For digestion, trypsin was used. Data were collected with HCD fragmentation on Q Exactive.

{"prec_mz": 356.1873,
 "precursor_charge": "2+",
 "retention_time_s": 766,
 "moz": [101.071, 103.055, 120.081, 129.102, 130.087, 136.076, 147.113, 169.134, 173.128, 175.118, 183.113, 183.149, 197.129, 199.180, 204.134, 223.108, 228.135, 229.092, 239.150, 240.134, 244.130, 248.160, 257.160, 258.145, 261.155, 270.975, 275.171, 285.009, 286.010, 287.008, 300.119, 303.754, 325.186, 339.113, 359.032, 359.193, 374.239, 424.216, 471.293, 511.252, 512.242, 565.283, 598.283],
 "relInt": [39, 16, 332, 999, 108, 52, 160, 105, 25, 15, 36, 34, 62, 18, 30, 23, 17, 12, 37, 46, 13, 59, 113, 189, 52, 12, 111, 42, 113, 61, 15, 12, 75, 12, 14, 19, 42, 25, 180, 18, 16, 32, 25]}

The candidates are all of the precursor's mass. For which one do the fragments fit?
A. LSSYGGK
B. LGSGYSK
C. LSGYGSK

Choice A, LSSYGGK.

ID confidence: 0.99
Peaks accounted for: 147.113 (y1 +K) | 204.134 (y2 +G) | 261.155 (y3 +G) | 424.216 (y4 +Y) | 511.252 (y5 +S) | 598.283 (y6 +S) | 129.102 (y1-18) | 130.087 (y1-17) | 244.130 (y3-17) | 183.113 (b2-18) | 173.128 (a2) | 136.076 (Imm-Y)